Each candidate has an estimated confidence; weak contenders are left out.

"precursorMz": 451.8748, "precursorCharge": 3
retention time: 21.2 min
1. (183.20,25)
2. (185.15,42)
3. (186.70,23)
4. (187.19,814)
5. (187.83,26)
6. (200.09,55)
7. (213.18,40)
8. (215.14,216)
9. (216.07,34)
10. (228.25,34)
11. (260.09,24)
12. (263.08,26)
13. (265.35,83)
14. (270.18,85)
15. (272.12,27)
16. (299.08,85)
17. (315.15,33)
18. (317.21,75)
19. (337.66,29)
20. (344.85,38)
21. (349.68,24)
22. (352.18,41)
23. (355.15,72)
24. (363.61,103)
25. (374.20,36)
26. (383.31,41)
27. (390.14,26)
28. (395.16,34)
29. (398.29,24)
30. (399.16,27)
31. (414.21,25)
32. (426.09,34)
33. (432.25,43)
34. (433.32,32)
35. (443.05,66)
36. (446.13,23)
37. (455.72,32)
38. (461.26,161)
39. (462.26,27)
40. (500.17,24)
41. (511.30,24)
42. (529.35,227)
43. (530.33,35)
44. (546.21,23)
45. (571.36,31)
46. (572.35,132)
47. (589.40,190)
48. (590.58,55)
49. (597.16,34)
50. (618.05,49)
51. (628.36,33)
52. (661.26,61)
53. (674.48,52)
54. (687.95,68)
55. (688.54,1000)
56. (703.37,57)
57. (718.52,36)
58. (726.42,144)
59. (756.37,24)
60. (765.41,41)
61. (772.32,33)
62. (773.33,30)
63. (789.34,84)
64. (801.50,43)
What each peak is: {"317.21": "y3 +GIK", "432.25": "y4 +D", "529.35": "y5 +P", "265.35": "y5 2+", "628.36": "y6 +V", "395.16": "b3 +PC[Carbamidomethyl]H", "597.16": "b5 +SD", "726.42": "b6 +E", "363.61": "b6 2+", "299.08": "b5 2+ or y3-H2O", "530.33": "y5 iso1"}
Hits:
  PC[Carbamidomethyl]HSDEVPDGIK (prob. 99%)
PTMs: carbamidomethylation on C2
Formula: C56H88N16O21S
Calculated mass: 1352.6031 Da
Error: -0.4 ppm
Matched intensity: 17%
Backbone bonds with an ion: 6 of 11
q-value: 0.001
Source protein: ERO1-like protein alpha (Ero1a, Q8R180)
Species: Mus musculus
Residues the ladder does not order: P1-H3, S4-D5, G10-K12

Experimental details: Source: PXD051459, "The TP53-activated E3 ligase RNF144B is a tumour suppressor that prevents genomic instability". The sample material stems from Mus musculus. The study asks which proteins the TP53 target E3 ubiquitin ligase RNF144B controls during suppression of transformation. Oncogene-expressing (E1A and HRas G12V) mouse embryonic fibroblasts carrying a control shRNA against Renilla luciferase or an shRNA against Rnf144b were compared by label-free steady-state proteomics in three biological replicates each. The sample: material: oncogene-expressing (E1A, HRas G12V) mouse embryonic fibroblasts; genotype: Rnf144b knockdown (shRNA); medium: DMEM with 10% FBS. Peptides were generated by digestion with trypsin. The instrument in this experiment was Orbitrap Eclipse; ions were fragmented by HCD. The fragment scans are low resolution (about ±0.5 m/z).